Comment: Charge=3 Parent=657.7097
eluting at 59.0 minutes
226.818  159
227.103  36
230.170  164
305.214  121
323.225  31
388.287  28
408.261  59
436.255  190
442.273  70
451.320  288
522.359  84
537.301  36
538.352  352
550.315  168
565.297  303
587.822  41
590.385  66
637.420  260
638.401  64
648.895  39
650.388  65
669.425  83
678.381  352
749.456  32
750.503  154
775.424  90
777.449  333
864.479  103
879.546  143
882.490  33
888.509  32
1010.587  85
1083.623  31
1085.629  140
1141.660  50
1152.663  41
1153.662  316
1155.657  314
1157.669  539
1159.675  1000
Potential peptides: {"[+304.2071]-SSAPQLTNAQFAK[+304.2071]": "90%"}
Modifications: a TMTpro tag on the N-terminus and a TMTpro tag on K13
Elemental formula: C75[13C]14H145N19[15N]4O26
Fragment ions: y1+ (451.320), y2+ (522.359), y3+ (669.425), b3+ (550.315), b5+ (775.424), b6+ (888.509), tag ion (305.214)

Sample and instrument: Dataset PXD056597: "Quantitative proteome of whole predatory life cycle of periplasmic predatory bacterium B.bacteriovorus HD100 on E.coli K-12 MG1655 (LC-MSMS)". The sample analysed here came from Bdellovibrio bacteriovorus HD100. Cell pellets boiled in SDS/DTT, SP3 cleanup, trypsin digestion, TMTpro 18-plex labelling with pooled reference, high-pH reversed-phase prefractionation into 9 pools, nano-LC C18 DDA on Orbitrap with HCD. Sample conditions: strain: HD100 and K-12 MG1655; material: cell pellet; genotype: wild type; medium: Ca/HEPES buffer. Protein digestion was performed with trypsin. Mass spectrometer used: Orbitrap Fusion Lumos.